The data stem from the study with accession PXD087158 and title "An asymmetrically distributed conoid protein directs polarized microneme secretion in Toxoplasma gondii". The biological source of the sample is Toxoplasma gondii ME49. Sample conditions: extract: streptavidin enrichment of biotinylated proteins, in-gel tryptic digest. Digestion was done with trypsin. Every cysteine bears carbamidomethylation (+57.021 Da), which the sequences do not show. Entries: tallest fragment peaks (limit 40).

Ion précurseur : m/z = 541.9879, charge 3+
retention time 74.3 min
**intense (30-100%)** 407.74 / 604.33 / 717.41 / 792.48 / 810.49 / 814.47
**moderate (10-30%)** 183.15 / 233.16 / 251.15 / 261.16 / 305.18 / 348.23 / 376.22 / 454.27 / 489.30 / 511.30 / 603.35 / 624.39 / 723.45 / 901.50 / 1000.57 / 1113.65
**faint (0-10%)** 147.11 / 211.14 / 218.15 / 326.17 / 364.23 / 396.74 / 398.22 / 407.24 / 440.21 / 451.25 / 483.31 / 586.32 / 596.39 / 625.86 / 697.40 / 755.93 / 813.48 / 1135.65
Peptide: LFLHIVSPLN[Deamidated]LASAK, 95%
PTMs: deamidation on N10; Elemental formula: C77H126N18O20; Monoisotopic mass: 1622.9396 Da; Precursor mass error: +1.4 ppm; Backbone bonds with an ion: 14 of 14; From protein: Acetyl-CoA carboxylase ACC1 (ACC1, S8FE00); Location: 1615-1629; Organism: Toxoplasma gondii
Marked peaks:
y1+	147.11
int(PL-CO)	183.15
int(PL)	211.14
y2+	218.15
a2+	233.16
int(LH)	251.15
b2+	261.16
y3+	305.18
int(PLN[Deamidated])	326.17
int(LHI)	364.23
y4+	376.22
b7-H2O++	396.74
int(FLH)	398.22
y8++	407.74
y9++	451.25
b8++	454.27
a4+	483.31
y5+	489.30
b4+	511.30
y6-H2O+	586.32
a5+	596.39
y6+	604.33
b5+	624.39
y12++	625.86
y7+	717.41
b6+	723.45
y14++	755.93
b7-H2O+	792.48
b7+	810.49
y8+	814.47
y9+	901.50
y10+	1000.57
y11+	1113.65
b10+	1135.65